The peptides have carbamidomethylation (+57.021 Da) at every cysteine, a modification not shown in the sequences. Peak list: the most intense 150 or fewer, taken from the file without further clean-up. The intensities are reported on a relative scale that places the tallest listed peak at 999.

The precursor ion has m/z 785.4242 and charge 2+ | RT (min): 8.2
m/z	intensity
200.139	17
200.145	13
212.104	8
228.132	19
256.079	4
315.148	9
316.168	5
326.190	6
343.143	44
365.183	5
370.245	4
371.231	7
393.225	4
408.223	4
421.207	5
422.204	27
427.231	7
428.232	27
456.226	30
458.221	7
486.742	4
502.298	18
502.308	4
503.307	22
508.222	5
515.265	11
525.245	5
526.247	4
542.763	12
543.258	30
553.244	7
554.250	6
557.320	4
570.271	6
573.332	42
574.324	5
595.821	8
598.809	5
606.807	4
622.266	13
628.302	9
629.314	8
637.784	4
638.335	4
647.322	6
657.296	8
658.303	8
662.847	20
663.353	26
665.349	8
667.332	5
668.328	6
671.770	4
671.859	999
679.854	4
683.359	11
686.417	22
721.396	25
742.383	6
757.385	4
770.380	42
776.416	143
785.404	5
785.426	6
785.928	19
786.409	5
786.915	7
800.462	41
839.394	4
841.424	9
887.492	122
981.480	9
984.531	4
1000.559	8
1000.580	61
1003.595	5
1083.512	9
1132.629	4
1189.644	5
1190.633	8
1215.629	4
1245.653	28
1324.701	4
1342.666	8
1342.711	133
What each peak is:
m/z 502.298: y4
m/z 573.332: y5 +A
m/z 686.417: y6 +L
m/z 800.462: y7 +N
m/z 887.492: y8 +S
m/z 1000.580: y9 +I
m/z 1245.653: y12 +GGM
m/z 1342.711: y13 +P
m/z 671.859: y13 2+
m/z 721.396: y14 2+ +V
m/z 228.132: b2 +QV
m/z 570.271: b6
m/z 683.359: b7 +I
m/z 770.380: b8 +S
m/z 370.245: y3-H2O
m/z 371.231: y3-NH3
m/z 1324.701: y13-H2O
m/z 662.847: y13-H2O 2+
m/z 663.353: y13-NH3 2+
m/z 365.183: b4-NH3
m/z 422.204: b5-NH3
m/z 553.244: b6-NH3
m/z 665.349: b7-H2O
m/z 200.139: a2
m/z 776.416: parent-H2O 2+
m/z 785.426: parent 2+
m/z 212.104: PGG internal
m/z 343.143: PGGM internal
m/z 427.231: LANQ internal
m/z 456.226: PGGMI internal
m/z 543.258: PGGMIS internal
Candidate: QVPGGMISNLANQLK (near certain, 99%)
Chemical formula: C67H116N20O21S | Monoisotopic mass: 1568.8345 Da | Precursor mass error: -0.4 ppm | Explained intensity: 84% | Cleavages seen: 9 of 14 | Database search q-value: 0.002 | Peptide ends: one end was not made by the enzyme | Order not fixed by the main ion series: G4-M6, N12-K15

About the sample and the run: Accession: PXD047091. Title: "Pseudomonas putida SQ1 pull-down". Organism(s): Pseudomonas putida. The sample: strain: SQ1; material: cell lysate; medium: sulfoquinovose; extract: streptavidin pull-down, on-bead digest. Cleaved with trypsin. These spectra were measured on Bruker Daltonics timsTOF series.